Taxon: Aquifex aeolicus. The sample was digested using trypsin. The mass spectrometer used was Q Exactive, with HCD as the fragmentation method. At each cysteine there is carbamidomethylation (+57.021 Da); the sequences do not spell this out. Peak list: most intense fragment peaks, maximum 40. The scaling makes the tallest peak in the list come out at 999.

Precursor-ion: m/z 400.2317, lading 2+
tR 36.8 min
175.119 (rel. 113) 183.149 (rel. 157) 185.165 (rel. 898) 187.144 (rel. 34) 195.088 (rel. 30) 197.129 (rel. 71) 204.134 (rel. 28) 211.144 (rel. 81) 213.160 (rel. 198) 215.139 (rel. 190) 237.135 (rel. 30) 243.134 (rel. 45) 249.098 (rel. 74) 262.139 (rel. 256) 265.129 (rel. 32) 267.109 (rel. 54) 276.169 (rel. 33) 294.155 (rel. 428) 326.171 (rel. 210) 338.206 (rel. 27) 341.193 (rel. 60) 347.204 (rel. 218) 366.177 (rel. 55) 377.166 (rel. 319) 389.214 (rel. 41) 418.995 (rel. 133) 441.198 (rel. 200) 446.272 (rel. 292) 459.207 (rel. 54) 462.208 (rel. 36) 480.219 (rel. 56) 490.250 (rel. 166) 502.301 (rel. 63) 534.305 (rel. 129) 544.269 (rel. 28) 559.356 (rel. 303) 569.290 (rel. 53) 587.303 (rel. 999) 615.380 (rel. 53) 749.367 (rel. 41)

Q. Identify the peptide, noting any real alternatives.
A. VIPIDDK, secure, 99%

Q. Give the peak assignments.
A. y(2) 262.14, y(3) 377.17, y(4) 490.25, y(5) 587.30, y(5)(2+) 294.16, b(2) 213.16, y(5)-H2O 569.29, a(2) 185.17, int IP-CO 183.15, int IP 211.14, int PID 326.17, int PIDD 441.20

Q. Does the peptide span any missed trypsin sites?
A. No missed cleavages.

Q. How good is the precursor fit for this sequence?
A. Error +0.2 ppm vs. calculated m/z 400.2316.

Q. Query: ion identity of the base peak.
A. The peak at m/z 587.303 is y(5): the last 5 residues (PIDDK), charge 1+.

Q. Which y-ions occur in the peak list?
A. y2, y3, y4 and y5.